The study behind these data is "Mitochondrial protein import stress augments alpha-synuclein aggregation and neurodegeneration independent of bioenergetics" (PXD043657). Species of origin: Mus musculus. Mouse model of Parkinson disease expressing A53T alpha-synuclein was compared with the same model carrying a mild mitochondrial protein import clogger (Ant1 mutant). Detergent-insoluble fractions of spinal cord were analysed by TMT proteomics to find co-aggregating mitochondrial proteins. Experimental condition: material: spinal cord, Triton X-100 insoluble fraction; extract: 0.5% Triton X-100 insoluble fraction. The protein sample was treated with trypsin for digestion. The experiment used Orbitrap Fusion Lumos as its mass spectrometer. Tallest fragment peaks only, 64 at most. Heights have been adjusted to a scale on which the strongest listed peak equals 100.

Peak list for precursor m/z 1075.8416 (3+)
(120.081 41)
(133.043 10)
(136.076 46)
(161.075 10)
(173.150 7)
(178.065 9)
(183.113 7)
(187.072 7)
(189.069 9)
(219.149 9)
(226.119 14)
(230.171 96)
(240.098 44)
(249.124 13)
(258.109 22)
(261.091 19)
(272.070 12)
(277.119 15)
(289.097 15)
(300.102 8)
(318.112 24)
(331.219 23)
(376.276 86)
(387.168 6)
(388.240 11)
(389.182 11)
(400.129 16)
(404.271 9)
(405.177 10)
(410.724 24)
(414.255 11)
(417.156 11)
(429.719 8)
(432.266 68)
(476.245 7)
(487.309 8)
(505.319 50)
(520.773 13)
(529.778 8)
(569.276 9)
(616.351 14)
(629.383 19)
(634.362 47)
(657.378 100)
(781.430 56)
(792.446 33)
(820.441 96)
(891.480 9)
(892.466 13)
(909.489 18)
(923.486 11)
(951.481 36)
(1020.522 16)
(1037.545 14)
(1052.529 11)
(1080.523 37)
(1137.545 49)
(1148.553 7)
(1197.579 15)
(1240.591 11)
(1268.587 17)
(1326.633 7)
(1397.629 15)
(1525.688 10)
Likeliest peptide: [+229.1629]-TTPQYMEGMEQVFEQC[+57.0215]QQFEEK[+229.1629]
Posterior probability: 99%
Calculated mass: 3224.4870 Da
Mass error: +4.9 ppm
Cleavages seen: 17 of 21
Observed mass: 3224.503 Da
Residues the ladder does not order: P3-Q4, V12-Q15
Assignments: 120.081 F immonium; 133.043 C(cam) immonium; 136.076 Y immonium; 161.075 internal GM-CO; 187.072 internal EG; 189.069 internal GM; 226.119 internal PQ; 230.171 intact tag; 240.098 internal EQ-H2O; 249.124 internal FE-CO; 258.109 internal EQ; 261.091 internal ME; 277.119 internal FE; 289.097 internal QC[+57.0215]; 300.102 internal MEG-H2O; 318.112 internal MEG; 331.219 b1; 376.276 y1; 387.168 internal FEQ-H2O; 389.182 internal PQY; 404.271 a2; 405.177 internal FEQ; 414.255 b2-H2O; 417.156 internal QC[+57.0215]Q; 432.266 b2; 487.309 y2-H2O; 505.319 y2; 616.351 y3-H2O; 629.383 a4; 634.362 y3; 657.378 b4; 781.430 y4; 792.446 a5; 820.441 b5; 891.480 y5-H2O; 892.466 y5-NH3; 909.489 y5; 923.486 a6; 951.481 b6; 1020.522 y6-NH3; 1037.545 y6; 1052.529 a7; 1080.523 b7; 1137.545 b8; 1197.579 y7; 1240.591 a9; 1268.587 b9; 1397.629 b10; 1525.688 b11